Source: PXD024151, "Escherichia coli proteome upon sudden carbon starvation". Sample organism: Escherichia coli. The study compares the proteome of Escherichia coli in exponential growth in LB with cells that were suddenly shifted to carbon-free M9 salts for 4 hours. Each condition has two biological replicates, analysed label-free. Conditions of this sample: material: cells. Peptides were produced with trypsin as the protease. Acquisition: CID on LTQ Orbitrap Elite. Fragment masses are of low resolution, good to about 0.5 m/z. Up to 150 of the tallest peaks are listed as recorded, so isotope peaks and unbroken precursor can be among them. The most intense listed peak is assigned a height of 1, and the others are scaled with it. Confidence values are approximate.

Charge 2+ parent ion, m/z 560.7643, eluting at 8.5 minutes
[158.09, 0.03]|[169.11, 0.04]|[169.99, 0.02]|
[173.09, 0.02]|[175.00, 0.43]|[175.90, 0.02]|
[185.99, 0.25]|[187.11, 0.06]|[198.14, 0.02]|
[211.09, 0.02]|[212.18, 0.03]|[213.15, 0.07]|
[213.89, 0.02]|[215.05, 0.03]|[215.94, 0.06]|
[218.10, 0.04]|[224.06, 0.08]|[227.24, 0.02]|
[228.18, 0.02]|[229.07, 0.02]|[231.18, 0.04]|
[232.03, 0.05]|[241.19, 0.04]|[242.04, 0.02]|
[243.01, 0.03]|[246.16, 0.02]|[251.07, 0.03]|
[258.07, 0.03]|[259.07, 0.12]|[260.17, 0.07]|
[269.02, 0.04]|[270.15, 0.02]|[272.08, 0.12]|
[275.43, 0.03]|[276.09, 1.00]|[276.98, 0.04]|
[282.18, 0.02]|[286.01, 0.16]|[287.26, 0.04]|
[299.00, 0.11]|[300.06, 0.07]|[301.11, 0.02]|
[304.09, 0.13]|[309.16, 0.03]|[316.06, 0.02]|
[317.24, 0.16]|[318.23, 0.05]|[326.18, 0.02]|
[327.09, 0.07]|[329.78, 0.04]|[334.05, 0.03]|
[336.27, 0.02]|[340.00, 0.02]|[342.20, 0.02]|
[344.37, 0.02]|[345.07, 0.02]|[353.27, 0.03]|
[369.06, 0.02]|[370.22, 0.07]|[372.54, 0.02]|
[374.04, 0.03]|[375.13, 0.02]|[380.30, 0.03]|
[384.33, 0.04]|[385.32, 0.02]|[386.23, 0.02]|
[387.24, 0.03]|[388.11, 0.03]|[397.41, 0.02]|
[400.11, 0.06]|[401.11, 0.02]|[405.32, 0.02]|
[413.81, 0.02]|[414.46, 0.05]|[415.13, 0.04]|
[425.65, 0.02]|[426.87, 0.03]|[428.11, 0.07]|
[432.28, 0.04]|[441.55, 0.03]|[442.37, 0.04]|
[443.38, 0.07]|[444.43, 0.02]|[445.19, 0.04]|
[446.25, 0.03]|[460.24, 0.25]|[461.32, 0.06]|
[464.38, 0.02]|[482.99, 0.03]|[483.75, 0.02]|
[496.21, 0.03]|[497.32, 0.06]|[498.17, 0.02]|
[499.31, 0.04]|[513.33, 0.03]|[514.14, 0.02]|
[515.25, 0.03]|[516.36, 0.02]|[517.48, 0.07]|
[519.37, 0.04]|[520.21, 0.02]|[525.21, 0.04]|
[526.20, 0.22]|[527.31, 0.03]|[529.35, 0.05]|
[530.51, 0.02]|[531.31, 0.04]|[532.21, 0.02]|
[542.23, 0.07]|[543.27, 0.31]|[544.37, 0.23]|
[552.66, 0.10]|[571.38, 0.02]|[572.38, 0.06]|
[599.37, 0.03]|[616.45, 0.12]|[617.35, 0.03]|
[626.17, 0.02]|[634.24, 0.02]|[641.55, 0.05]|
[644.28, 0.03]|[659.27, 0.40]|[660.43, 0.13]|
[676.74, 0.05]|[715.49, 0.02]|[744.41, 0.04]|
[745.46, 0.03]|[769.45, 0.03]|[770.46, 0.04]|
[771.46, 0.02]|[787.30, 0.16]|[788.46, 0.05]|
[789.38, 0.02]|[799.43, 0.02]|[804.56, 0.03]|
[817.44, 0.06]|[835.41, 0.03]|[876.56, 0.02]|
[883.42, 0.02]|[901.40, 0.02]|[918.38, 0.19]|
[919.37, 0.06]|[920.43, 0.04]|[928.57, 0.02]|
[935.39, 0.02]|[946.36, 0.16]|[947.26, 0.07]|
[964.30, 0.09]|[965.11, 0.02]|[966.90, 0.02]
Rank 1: ANMQSERER (confidence 0.99)
Molecular formula: C42H73N17O17S | Intensity explained: 32% | Bond coverage: 6 of 8 | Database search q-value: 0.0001 | Measured neutral mass: 1119.514 Da | Order not shown by the fragments: A1-N2, S5-E6
Annotation: 175.00 = y1, 659.27 = y5-NH3, 185.99 = b2, 460.24 = y3, 918.38 = y7-NH3 or a8, 286.01 = y2-H2O or y4-H2O^2, 317.24 = b3, 787.30 = y6-NH3, 946.36 = b8, 660.43 = y5-NH3 M+1, 304.09 = y2, 299.00 = b3-H2O, 552.66 = prec-NH3^2, 428.11 = b4-NH3, 947.26 = b8 M+1, 461.32 = y3 M+1, 788.46 = y6-NH3 M+1, 445.19 = b4